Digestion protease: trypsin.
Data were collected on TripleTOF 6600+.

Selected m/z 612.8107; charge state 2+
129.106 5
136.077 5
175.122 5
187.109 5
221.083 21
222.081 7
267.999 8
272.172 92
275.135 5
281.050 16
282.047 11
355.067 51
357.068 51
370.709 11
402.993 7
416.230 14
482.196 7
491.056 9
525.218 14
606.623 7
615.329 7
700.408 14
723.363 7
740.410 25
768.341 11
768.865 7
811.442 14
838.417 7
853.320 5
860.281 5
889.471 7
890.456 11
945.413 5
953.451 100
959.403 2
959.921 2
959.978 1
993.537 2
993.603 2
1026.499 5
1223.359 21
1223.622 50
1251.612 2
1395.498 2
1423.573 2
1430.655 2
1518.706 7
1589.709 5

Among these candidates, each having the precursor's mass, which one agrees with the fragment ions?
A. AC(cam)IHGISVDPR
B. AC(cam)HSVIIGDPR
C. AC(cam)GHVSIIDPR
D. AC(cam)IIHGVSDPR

C
b and y ions with a match: 5 for A, 5 for B, 7 for C and 5 for D.

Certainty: 0.95
Fragment matches: y1 = 175.122, y2 = 272.172, b5 = 525.218, y6 = 700.408, b8 = 838.417, b9 = 953.451, y9 = 993.537